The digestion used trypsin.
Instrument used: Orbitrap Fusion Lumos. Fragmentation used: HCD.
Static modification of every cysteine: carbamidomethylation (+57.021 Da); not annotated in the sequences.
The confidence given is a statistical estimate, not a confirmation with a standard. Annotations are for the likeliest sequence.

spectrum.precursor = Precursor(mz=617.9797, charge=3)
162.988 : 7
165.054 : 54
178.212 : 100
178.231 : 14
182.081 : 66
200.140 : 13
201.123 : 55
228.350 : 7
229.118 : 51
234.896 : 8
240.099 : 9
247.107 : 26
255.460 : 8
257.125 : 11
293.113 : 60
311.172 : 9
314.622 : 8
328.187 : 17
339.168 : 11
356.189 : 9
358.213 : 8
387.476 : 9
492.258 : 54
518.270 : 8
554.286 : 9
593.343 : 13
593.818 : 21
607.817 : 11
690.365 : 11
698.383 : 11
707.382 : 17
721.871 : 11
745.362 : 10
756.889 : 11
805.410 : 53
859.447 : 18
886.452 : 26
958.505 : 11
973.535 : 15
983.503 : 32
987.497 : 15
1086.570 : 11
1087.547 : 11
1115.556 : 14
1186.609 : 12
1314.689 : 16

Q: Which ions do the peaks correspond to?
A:
y1 182.081
a2 201.123
b2 229.118
y2-H2O 293.113
b3 328.187
internal VQQ 356.189
internal K(gg)QF 518.270
b9++ 593.818
b5 698.383
b11++ 721.871
b8 1087.547
b9 1186.609
b10 1314.689

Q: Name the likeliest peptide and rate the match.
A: DLVK(gg)QFQNVQQVEY [confident]

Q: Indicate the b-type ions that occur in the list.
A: b2, b3, b5, b8, b9, b10 and b11.